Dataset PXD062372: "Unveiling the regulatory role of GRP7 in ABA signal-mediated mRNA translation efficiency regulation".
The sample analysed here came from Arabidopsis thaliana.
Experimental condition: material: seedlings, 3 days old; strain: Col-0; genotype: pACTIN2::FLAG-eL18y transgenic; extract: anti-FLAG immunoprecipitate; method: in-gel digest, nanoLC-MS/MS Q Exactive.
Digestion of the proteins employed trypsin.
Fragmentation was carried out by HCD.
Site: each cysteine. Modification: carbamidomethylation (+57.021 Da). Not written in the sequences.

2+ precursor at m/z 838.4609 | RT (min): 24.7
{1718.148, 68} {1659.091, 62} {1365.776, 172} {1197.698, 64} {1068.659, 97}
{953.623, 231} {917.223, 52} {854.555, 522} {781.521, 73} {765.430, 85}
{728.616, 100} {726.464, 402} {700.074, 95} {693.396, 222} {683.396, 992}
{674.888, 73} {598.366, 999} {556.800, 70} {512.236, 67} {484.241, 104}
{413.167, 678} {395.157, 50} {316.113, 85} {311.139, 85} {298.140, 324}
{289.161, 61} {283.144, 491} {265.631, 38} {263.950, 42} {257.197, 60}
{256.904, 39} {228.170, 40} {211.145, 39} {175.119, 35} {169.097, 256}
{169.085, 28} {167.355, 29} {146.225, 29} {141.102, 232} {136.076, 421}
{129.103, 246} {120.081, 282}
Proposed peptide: FYPAEDVKKPLVNR
Match confidence: 99%
PTMs: none
Molecular formula: C78H122N20O21
Theoretical neutral mass: 1674.9093 Da
Error: -1.2 ppm
Bonds covered: 9 of 13
What each peak is:
120.08 → imm(F)
136.08 → imm(Y)
141.10 → int(PA-CO)
169.10 → int(PA)
175.12 → y1+
211.15 → int(PL)
228.17 → int(VK)
257.20 → int(KK)
283.14 → a2+
289.16 → y2+
298.14 → int(PAE)
311.14 → b2+
316.11 → int(AED)
413.17 → int(PAED)
512.24 → int(PAEDV)
598.37 → y5+
674.89 → y12-NH3++
683.40 → y12++
726.46 → y6+
854.56 → y7+
953.62 → y8+
1068.66 → y9+
1197.70 → y10+
1365.78 → y12+